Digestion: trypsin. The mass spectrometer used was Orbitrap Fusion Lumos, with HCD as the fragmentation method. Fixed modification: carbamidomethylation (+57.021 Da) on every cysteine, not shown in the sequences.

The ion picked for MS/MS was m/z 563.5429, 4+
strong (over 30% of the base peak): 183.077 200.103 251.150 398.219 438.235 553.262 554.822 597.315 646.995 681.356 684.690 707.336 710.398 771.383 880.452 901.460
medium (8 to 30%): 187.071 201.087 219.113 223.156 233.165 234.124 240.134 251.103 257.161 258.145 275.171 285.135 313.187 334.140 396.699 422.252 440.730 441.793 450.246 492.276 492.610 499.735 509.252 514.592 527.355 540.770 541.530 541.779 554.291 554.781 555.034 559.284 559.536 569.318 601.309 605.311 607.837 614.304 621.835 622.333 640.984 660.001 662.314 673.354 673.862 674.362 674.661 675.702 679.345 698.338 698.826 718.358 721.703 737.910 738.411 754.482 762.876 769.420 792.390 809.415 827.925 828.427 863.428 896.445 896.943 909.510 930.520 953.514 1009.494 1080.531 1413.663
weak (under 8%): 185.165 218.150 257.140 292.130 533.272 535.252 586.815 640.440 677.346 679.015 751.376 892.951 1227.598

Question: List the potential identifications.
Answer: AQLHFIKGEFAEAQKDYQK (confident, 99%)

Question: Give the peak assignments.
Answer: {"b2-17": 183.077, "int GE": 187.071, "b2": 200.103, "int AE": 201.087, "int FA": 219.113, "int LH-28": 223.156, "int LH": 251.150, "int HF-28": 257.140, "y2-18": 257.161, "y2-17": 258.145, "y2": 275.171, "int HF": 285.135, "int YQ": 292.130, "b3": 313.187, "int GEF": 334.140, "y6-17^2": 396.699, "int LHF": 398.219, "a4": 422.252, "y3": 438.235, "y7^2": 440.730, "b4": 450.246, "y13^3": 514.592, "y4-18": 535.252, "y9^2": 540.770, "y4": 553.262, "precursor-17^4": 559.284, "precursor-17^4 M+1": 559.536, "a5": 569.318, "b5": 597.315, "y15^3": 601.309, "b16^3": 605.311, "y10^2": 614.304, "b11^2": 621.835, "b11^2 M+1": 622.333, "y16^3": 646.995, "b12-18^2": 677.346, "y5": 681.356, "y17^3": 684.690, "y12-17^2": 698.826, "y12^2": 707.336, "b6": 710.398, "y13-17^2": 762.876, "y13^2": 771.383, "y6-17": 792.390, "y6": 809.415, "y14^2": 827.925, "y14^2 M+1": 828.427, "y7-17": 863.428, "y7": 880.452, "y15-17^2": 892.951, "y15^2": 901.460, "y8": 1009.494, "y9": 1080.531, "y10": 1227.598, "y12": 1413.663}

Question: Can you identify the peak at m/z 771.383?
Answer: Ion: y13^2. m/z: 771.383. Corresponds to the last 13 residues (KGEFAEAQKDYQK), charge 2+.

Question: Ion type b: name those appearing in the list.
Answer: b2, b3, b4, b5, b6, b11 and b16.

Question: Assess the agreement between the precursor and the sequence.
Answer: Error in ppm: -0.4 (calculated m/z 563.5431).

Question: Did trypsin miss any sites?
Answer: Yes, 2: after K7 and K15.